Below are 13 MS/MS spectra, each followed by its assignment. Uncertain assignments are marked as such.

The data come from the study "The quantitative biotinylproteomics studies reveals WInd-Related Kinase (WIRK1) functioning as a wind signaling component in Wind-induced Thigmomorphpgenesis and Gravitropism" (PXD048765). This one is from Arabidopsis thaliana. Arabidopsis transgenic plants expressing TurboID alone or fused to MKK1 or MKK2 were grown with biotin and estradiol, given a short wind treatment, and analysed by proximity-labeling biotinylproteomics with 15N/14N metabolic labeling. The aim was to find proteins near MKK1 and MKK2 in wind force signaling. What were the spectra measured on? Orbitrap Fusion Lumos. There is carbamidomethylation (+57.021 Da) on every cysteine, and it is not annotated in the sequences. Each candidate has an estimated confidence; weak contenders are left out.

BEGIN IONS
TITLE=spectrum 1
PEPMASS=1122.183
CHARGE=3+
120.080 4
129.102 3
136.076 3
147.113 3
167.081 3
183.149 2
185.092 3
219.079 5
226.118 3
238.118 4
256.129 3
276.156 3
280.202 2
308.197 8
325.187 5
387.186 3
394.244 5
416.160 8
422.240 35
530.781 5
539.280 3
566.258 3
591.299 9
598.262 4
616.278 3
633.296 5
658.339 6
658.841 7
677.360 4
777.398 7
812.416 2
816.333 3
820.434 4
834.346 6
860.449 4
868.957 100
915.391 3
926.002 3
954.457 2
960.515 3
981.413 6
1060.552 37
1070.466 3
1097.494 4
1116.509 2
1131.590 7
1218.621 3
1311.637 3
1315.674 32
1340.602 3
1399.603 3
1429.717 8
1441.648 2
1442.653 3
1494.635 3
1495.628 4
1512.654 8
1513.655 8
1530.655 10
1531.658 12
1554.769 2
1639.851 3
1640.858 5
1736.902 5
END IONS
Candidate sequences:
- SMS[+79.9663]QPSSFFSFDSLPPLNPSAPSVSVSVEEK [long shot, 30%]
- SMSQPSS[+79.9663]FFSFDSLPPLNPSAPSVSVSVEEK [long shot, 25%]
- SMSQPS[+79.9663]SFFSFDSLPPLNPSAPSVSVSVEEK [long shot, 20%]
- S[+79.9663]MSQPSSFFSFDSLPPLNPSAPSVSVSVEEK [long shot, 5%]
- anything else [long shot, 20%]
Source protein: bZIP transcription factor 30 (BZIP30, Q9SIG8)
Fragment annotation under the best match:
y17 2+ 868.96
y10 1060.55
int PPLN 422.24
y13 1315.67
b14-H3PO4 isotope 1531.66
b14-H3PO4 1530.66
y5 591.30
b4-H3PO4 416.16
y14 1429.72
int LPP 308.20
y7 777.40
y13 2+ isotope 658.84
y11 1131.59
b8-H3PO4 834.35
b9-H3PO4 981.41
y13 2+ 658.34
y10 2+ 530.78
int PLN 325.19
y17 1736.90
y16 isotope 1640.86
b2 219.08
y17-NH3 2+ 860.45
F immonium 120.08
int PSA-H2O 238.12
y16 2+ 820.43
int PS-H2O 167.08
y2 276.16
y12 1218.62
int PSSFF 566.26
y1-H2O 129.10
int PSAPSV 539.28
int PS 185.09
y16 1639.85
int QP 226.12
int PSA 256.13
y1 147.11
y3-H2O 387.19
precursor-NH3 3+ 1116.51

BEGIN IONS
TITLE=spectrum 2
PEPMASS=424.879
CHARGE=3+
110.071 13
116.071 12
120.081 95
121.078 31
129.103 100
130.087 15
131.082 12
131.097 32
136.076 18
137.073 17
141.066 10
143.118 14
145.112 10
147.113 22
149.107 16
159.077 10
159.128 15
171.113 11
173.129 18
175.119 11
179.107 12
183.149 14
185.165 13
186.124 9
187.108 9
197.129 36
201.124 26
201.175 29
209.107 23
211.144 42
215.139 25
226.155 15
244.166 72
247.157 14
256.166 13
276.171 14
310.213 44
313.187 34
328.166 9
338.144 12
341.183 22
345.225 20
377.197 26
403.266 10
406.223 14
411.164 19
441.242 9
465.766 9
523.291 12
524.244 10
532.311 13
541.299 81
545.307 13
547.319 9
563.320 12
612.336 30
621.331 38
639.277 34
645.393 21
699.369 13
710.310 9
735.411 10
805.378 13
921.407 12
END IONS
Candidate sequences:
- FKVTSADLS[+79.9663]PK [near certain, 99%]
Share of listed intensity explained: 42%; Cleavages seen: 7 of 10; Residues whose order the peaks leave open: F1-K2, V3-S5
Fragment annotation:
y1-H2O 129.10
F immonium 120.08
y5-H3PO4 541.30
y2 244.17
y5 639.28
y3-H3PO4 313.19
y6-H3PO4 612.34
y1 147.11
y3 411.16
y1-NH3 130.09
y2-H2O 226.16
b2 276.17
y7-H3PO4 699.37
b5-H2O 545.31
b5 563.32
y4 524.24
y6 710.31

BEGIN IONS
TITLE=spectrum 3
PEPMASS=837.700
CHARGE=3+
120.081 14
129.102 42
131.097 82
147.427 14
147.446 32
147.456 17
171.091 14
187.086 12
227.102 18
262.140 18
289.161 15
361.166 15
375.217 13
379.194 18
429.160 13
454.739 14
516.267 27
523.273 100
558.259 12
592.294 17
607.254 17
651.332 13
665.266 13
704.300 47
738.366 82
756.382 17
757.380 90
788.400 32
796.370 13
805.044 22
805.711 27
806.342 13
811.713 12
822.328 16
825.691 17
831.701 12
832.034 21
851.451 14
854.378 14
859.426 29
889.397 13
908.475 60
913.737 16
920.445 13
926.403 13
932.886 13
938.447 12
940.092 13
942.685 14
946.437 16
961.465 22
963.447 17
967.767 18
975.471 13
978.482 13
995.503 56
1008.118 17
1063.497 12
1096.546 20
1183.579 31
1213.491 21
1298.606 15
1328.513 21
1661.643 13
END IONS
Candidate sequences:
- SFDRES[+79.9663]PSNLDSTSGISQPHNR [toss-up, 60%]
- S[+79.9663]FDRESPSNLDSTSGISQPHNR [long shot, 30%]
Source protein: Chromatin structure-remodeling complex protein SYD (SYD, F4IHS2)
Fragment annotation under the best match:
y4 523.27
y6 738.37
y8 908.48
y9 995.50
b6-H3PO4 704.30
y11 1183.58
precursor-H3PO4 3+ 805.04
b11 1328.51
b10 1213.49
precursor-NH3 3+ 832.03
y10 1096.55
y4 2+ 262.14
y11 2+ 592.29
b10 2+ 607.25
y12 1298.61
y2 289.16
y8 2+ 454.74
y7 851.45
F immonium 120.08
y9-NH3 978.48
y5 651.33
precursor-H2O 3+ 831.70
b10-H3PO4 2+ 558.26

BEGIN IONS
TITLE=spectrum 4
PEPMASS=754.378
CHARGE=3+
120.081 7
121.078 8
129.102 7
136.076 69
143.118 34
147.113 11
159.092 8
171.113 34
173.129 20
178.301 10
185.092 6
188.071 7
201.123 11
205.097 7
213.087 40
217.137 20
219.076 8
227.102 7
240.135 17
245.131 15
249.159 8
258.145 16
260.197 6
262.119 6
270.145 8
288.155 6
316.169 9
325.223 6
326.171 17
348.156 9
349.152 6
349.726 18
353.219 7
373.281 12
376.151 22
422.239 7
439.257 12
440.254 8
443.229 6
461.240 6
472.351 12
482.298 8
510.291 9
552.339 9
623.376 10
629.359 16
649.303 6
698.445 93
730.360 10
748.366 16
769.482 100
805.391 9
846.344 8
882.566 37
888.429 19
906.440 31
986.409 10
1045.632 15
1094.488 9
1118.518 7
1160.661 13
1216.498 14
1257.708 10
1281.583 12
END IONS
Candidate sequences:
- MLAYS[+79.9663]TVGTPDYIAPEVLLK [likely, 70%]
- MLAYST[+79.9663]VGTPDYIAPEVLLK [long shot, 30%]
Fragment annotation under the best match:
y7 769.48
y6 698.45
Y immonium 136.08
int PD 213.09
y8 882.57
b9-H3PO4 906.44
int PDY 376.15
a2 217.14
int TV-CO 173.13
y6 2+ 349.73
int TVG-H2O 240.14
int PEV 326.17
int TVG 258.15
y11 2+ 629.36
b2 245.13
y9 1045.63
b11 1216.50
y10 1160.66
y3 373.28
y4 472.35
b12-H3PO4 1281.58
int PEVL 439.26
int TV 201.12
y1 147.11
y11 1257.71
b9-H2O 986.41
b8-H3PO4 805.39
b3 316.17
int PEVLL 552.34
b7 846.34
y1-H2O 129.10
b11-H3PO4 1118.52
int PE 227.10
y2 260.20
int PD-CO 185.09
b6-H3PO4 649.30

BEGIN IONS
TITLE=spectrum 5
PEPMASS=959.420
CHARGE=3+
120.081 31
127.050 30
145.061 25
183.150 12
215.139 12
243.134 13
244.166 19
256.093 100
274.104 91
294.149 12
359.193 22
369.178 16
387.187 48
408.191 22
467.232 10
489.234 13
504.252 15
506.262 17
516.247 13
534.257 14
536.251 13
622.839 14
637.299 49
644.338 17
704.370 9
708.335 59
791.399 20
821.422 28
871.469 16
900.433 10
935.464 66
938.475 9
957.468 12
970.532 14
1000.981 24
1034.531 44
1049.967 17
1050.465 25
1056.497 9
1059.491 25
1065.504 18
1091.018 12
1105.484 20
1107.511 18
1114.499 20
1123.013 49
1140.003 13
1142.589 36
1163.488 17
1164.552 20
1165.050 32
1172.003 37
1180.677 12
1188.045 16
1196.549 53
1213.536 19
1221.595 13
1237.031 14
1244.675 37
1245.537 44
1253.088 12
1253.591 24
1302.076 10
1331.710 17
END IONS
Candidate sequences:
- GSELFDESNS[+79.9663]DHFSPIVNLATQNM[+15.9949]K [likely, 65%]
- GSELFDESNSDHFS[+79.9663]PIVNLATQNM[+15.9949]K [long shot, 30%]
Source protein: Protein SOSEKI 3 (SOK3, Q8GYT8)
Fragment annotation under the best match:
b3-H2O 256.09
b3 274.10
y8 935.46
y6 708.34
y21-H3PO4 2+ 1196.55
y5 637.30
y20-H3PO4 2+ 1123.01
b4 387.19
y21 2+ 1245.54
y9 1034.53
y20 2+ 1172.00
y11 1244.68
F immonium 120.08
b2-H2O 127.05
y7 821.42
y18 2+ isotope 1050.47
b2 145.06
y18-H3PO4 2+ 1000.98
y22-H3PO4 2+ isotope 1253.59
y3 408.19
a4 359.19
y19 2+ 1114.50
y19-H2O 2+ 1105.48
y21-CH4SO 2+ 1213.54
y19-H3PO4 2+ 1065.50
y12 1331.71
y6-CH4SO 644.34
y18 2+ 1049.97
a5 506.26
y8-CH4SO 871.47
b4-H2O 369.18
y11 2+ 622.84
b5 534.26
y9-CH4SO 970.53
y21-NH3 2+ 1237.03
b5-H2O 516.25
y20-CH4SO 2+ 1140.00
int EL 243.13
y4 536.25
y22-H3PO4 2+ 1253.09
int EL-CO 215.14
y17-H3PO4 2+ 957.47
y2 294.15
y11-CH4SO 1180.68
y22 2+ 1302.08

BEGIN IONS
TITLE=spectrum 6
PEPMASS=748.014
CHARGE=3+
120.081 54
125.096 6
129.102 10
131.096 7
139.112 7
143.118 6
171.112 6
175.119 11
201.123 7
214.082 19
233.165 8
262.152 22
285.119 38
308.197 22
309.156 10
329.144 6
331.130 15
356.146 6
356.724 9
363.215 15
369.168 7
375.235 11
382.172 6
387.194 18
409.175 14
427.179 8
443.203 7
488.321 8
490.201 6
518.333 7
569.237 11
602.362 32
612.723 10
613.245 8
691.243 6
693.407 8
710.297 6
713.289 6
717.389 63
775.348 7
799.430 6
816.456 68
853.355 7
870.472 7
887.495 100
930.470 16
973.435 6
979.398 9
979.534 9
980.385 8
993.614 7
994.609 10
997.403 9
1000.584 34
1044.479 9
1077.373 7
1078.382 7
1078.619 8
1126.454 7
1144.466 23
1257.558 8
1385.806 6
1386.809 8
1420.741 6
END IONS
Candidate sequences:
- S[+79.9663]GSAPPNMEGSFLAVDNLLSR [toss-up, 50%]
- SGS[+79.9663]APPNMEGSFLAVDNLLSR [toss-up, 45%]
Source protein: Pumilio homolog 6, chloroplastic (APUM6, Q9C5E7)
Fragment annotation under the best match:
y8 887.50
y7 816.46
y6 717.39
F immonium 120.08
b4-H3PO4 285.12
y9 1000.58
y5 602.36
b12-H3PO4 1144.47
y2 262.15
b3-H3PO4 214.08
y17 2+ 930.47
y1 175.12
y3 375.24
int PPNME 569.24
int PPN 309.16
b11-H3PO4 997.40
b13-H3PO4 1257.56
y4 488.32
b9-H3PO4 853.36
b11-H2O isotope 1078.38
b11-H2O 1077.37
y8-NH3 870.47
int LS 201.12
y13 1420.74
b7 691.24
b5-H3PO4 382.17
y7-NH3 799.43
int AV-CO 143.12
int VDN 329.14
int AV 171.11

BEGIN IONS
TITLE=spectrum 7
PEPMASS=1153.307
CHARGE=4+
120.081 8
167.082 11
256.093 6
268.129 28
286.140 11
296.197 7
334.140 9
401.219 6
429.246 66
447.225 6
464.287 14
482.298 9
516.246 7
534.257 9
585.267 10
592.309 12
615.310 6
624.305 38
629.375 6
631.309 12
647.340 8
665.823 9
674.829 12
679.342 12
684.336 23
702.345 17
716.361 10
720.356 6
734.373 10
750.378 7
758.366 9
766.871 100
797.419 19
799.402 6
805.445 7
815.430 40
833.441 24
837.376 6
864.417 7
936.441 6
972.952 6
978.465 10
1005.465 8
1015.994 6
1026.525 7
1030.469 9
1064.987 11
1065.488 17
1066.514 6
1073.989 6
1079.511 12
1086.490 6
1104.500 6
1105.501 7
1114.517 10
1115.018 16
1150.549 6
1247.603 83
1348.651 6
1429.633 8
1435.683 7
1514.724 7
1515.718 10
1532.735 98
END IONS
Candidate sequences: no reliable match

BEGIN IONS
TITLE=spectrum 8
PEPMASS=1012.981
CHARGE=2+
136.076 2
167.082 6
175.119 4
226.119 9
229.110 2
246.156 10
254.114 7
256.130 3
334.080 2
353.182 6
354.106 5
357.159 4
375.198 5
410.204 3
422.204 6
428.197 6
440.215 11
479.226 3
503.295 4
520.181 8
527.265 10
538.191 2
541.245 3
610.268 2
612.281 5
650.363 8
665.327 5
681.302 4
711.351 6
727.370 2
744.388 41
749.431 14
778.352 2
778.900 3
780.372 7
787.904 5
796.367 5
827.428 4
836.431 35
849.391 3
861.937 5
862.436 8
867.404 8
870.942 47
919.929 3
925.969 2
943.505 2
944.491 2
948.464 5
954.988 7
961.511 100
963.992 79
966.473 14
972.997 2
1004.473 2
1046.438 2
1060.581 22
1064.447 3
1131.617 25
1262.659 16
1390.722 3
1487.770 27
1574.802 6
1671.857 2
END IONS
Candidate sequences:
- SVS[+79.9663]PSPQMAVPDVFKEAR [near certain, 98%]
Share of listed intensity explained: 88%; Cleavages seen: 15 of 17; Residues whose order the peaks leave open: S1-V2, P11-D12
Fragment annotation:
y8 961.51
precursor-H3PO4 2+ 963.99
y16-H3PO4 2+ 870.94
y13 2+ 744.39
y15 2+ 836.43
y13 1487.77
y10 1131.62
y9 1060.58
y11 1262.66
b10-H3PO4 966.47
y6 749.43
b5-H3PO4 440.22
y2 246.16
int PQMAV 527.27
int PQ 226.12
y5 650.36
b5-H2O 520.18
b9-H3PO4 867.40
int PQMA 428.20
y14 1574.80
b4-H3PO4 353.18
y3 375.20
b8-H3PO4 796.37
b3 354.11
b7-H3PO4 665.33
y14 2+ 787.90
int PSPQMA 612.28
y4 503.30
int PQM 357.16
y15-H2O 2+ 827.43
y1 175.12
y16 2+ 919.93
int PSPQ 410.20
b3-H3PO4 256.13
y12 1390.72
int PSPQM 541.25
b10 1064.45
y14-H2O 2+ 778.90
y8-NH3 944.49
b5 538.19
y8-H2O 943.51
b10-H2O 1046.44
precursor-NH3 2+ 1004.47
y15 1671.86

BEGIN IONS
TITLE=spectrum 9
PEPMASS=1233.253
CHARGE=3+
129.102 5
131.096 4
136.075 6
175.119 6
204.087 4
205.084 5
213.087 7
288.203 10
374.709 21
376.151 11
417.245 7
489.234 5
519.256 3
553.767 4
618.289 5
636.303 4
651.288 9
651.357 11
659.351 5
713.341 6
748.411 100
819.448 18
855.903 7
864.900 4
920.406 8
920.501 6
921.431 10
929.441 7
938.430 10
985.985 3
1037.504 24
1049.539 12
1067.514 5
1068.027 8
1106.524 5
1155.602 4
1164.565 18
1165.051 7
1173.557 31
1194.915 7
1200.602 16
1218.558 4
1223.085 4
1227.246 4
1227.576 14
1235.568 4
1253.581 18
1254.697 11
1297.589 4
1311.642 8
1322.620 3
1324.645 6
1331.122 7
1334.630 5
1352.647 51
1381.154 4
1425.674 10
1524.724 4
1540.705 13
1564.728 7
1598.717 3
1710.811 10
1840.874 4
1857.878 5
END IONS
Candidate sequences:
- VRS[+79.9663]EVSSIVSEVPDYLFGLDNFDETAPPHELR [likely, 80%]
- VRSEVS[+79.9663]SIVSEVPDYLFGLDNFDETAPPHELR [long shot, 10%]
- VRSEVSS[+79.9663]IVSEVPDYLFGLDNFDETAPPHELR [long shot, 5%]
Fragment annotation under the best match:
y6 748.41
b12 1352.65
y20 2+ 1173.56
b9 1037.50
y6 2+ 374.71
b11 1253.58
y10 1164.57
y7 819.45
precursor-H3PO4 3+ 1200.60
precursor-NH3 3+ 1227.58
y13 1540.71
y9 1049.54
int PDY 376.15
y5 651.36
b8 938.43
y12 1425.67
y15 1710.81
y2 288.20
b5 651.29
y18 2+ isotope 1068.03
y11 1311.64
y16 2+ 929.44
b14 1564.73
y15 2+ 855.90
int PD 213.09
y20-NH3 2+ 1165.05
y3 417.25
y23 2+ 1331.12
y1 175.12
a12 1324.65
y8 920.50
y12 2+ 713.34
Y immonium 136.08
y18 2+ 1067.51
b10-H2O 1106.52
y16 1857.88
b11-H2O 2+ 618.29
b12-H2O 1334.63
int PDYL 489.23
y21 2+ 1223.09
b10-H2O 2+ 553.77
precursor-H2O 3+ 1227.25
b11-H2O 1235.57
b16 1840.87
b11-H3PO4 1155.60
int PDYLF 636.30
y17 2+ 985.99
b9 2+ 519.26
y23-NH3 2+ 1322.62

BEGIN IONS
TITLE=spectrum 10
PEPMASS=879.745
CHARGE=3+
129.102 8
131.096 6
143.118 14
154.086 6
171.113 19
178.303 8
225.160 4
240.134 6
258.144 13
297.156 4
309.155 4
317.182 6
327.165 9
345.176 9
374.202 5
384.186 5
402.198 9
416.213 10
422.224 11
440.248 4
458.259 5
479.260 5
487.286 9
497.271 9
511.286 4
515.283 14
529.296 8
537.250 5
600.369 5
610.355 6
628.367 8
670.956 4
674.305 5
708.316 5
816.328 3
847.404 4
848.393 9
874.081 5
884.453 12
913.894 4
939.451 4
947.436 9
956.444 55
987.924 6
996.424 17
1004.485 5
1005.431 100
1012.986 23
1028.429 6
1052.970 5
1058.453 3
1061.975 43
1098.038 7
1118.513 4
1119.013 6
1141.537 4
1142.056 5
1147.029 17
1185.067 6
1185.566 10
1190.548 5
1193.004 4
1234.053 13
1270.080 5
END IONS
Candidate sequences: none found

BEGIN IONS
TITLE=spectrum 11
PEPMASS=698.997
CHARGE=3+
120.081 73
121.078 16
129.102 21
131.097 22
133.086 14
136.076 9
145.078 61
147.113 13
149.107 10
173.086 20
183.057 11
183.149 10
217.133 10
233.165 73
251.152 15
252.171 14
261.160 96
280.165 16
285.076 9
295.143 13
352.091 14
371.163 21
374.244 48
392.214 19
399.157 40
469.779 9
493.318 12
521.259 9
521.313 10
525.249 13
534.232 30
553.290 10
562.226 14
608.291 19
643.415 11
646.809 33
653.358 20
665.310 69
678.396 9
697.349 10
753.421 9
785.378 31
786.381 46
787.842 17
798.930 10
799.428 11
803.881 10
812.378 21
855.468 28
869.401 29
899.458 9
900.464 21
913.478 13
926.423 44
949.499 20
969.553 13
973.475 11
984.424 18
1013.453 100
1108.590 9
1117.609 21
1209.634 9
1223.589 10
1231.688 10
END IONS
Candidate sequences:
- LFLFPSS[+79.9663]PISGGFGSEGSTK [very likely, 95%]
- LFLFPS[+79.9663]SPISGGFGSEGSTK [long shot, 5%]
Share of listed intensity explained: 51%; Cleavages seen: 13 of 19; Residues whose order the peaks leave open: L1-F2, P5-S7, P8-I9, G17-T19
Fragment annotation under the best match:
y11 1013.45
b2 261.16
a2 233.17
F immonium 120.08
y7 665.31
b3 374.24
y10 926.42
y14-H3PO4 2+ 646.81
y9 869.40
y8 812.38
y1-H2O 129.10
y6 608.29
y4 392.21
y16 2+ 787.84
int PSS[+79.9663]PI 562.23
int PSS[+79.9663] 352.09
y1 147.11
a4 493.32
y13 1223.59
b4 521.31
y5 521.26

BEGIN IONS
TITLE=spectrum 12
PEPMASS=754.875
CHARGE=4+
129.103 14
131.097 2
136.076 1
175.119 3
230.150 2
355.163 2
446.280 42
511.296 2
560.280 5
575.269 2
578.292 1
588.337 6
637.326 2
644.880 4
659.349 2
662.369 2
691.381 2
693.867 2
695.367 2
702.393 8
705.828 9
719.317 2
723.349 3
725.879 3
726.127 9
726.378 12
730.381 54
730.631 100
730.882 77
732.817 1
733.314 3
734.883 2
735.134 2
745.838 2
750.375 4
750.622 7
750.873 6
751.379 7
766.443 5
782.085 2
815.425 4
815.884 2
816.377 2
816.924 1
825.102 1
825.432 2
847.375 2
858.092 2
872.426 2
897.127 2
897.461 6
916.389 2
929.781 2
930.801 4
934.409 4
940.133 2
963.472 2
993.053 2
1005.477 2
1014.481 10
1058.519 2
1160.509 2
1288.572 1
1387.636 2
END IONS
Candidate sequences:
- KTSEEGSQSPEQVKDLGSAS[+79.9663]PPVARPVR [likely, 80%]
- KTSEEGSQSPEQVKDLGS[+79.9663]ASPPVARPVR [long shot, 20%]
Fragment annotation under the best match:
precursor-H3PO4 4+ isotope 730.63
precursor-H3PO4 4+ 2nd isotope 730.88
precursor-H3PO4 4+ 730.38
y8 2+ 446.28
b20-H3PO4 2+ 1014.48
y14-H3PO4 2+ 702.39
precursor-NH3 4+ 750.62
y14 2+ 751.38
precursor-NH3 4+ isotope 750.87
y12-H3PO4 2+ 588.34
y15-H3PO4 2+ 766.44
b9 934.41
y15 2+ 815.43
precursor-H2O 4+ 750.38
y13-H3PO4 2+ 644.88
y1 175.12
b15 2+ isotope 816.38
b5 575.27
b16 2+ 872.43
b11 1160.51
y19-H3PO4 2+ 993.05
y26 3+ 929.78
b8 847.38
b2 230.15
b13 1387.64
b7 719.32
b15 2+ 815.88
y27 3+ 963.47
y13 2+ 693.87
y12 2+ 637.33
b9-H2O 916.39
int PEQ 355.16
b12 1288.57

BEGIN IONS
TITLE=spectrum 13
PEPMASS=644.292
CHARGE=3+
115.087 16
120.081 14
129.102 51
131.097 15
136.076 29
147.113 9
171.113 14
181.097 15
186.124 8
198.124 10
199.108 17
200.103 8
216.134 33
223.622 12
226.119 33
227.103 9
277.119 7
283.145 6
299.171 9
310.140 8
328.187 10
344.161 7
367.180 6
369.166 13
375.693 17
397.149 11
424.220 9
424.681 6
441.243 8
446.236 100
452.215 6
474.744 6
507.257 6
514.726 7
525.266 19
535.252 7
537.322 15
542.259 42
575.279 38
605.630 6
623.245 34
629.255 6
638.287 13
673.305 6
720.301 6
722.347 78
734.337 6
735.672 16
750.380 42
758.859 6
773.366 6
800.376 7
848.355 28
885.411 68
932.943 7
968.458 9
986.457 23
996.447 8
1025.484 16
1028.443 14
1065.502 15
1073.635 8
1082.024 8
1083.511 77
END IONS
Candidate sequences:
- SKT[+79.9663]PEPQPTYFEPSSR [very likely, 90%]
- S[+79.9663]KTPEPQPTYFEPSSR [long shot, 10%]
Share of listed intensity explained: 72%; Cleavages seen: 10 of 15; Residues whose order the peaks leave open: S1-K2, P4-E5, P13-R16
Fragment annotation under the best match:
y4 446.24
y6 722.35
y9 1083.51
y7 885.41
y9 2+ 542.26
b7-H3PO4 750.38
y5 575.28
b5 623.25
int PQ 226.12
b2 216.13
Y immonium 136.08
b7 848.36
y8 986.46
b5-H3PO4 525.27
b2-NH3 199.11
b7-H3PO4 2+ 375.69
y9-H2O 1065.50
F immonium 120.08
b9-H2O 1028.44
precursor-H2O 3+ 638.29
y4 2+ 223.62
b3 397.15
b2-H2O 198.12
b8-H3PO4 2+ 424.22
b3-H3PO4 299.17
int PE 227.10
int FE 277.12
b9-H2O 2+ 514.73
b7 2+ 424.68
b9-H3PO4 2+ 474.74
int PEPQ 452.22
y13-H2O 2+ 758.86
b6 720.30